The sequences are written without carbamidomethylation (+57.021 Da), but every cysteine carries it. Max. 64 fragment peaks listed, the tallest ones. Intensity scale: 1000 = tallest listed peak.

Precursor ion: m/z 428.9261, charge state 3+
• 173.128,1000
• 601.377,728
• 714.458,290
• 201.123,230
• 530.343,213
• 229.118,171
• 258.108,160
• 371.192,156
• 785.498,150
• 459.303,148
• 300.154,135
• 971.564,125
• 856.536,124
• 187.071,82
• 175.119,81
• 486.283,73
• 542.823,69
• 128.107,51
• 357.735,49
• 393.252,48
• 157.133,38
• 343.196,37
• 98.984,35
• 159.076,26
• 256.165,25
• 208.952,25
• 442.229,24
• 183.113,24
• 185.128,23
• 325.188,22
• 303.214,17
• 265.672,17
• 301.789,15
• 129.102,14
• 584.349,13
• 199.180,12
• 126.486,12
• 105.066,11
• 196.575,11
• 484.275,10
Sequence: SIIDAAIAAGVKR
Est. probability: 99%
Modifications: none
Molecular formula: C56H101N17O17
Calculated mass: 1283.7561 Da
From protein: NmrA-like domain-containing protein (SMACR_07474, A0A8S8ZJ84)
Protein positions: 90-102
Organism: Sordaria macrospora
Precursor neutral mass: 1283.756 Da
Order not shown by the fragments: S1-I2, G10-V11
Ions assigned: 157.133 = internal AI-28, 159.076 = internal DA-28, 173.128 = a(2), 175.119 = y(1), 183.113 = b(2)-18, 185.128 = internal AI, 187.071 = internal DA, 201.123 = b(2), 229.118 = internal ID, 256.165 = internal AAI, 258.108 = internal DAA, 265.672 = y(5)^2, 300.154 = internal IDA, 303.214 = y(2), 357.735 = y(7)^2, 371.192 = internal IDAA, 393.252 = y(8)^2, 459.303 = y(4), 486.283 = y(10)^2, 530.343 = y(5), 542.823 = y(11)^2, 584.349 = y(6)-17, 601.377 = y(6), 714.458 = y(7), 785.498 = y(8), 856.536 = y(9), 971.564 = y(10)

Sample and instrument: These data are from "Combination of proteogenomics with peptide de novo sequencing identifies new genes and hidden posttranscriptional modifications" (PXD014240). Organism of origin: Sordaria macrospora. The sample: strain: R19027 (wild type); genotype: wild type; genome: PRJNA391581; material: mycelium; time: 7 days; medium: BMM liquid medium; method: trypsin digestion, pH 8. Digestion: trypsin.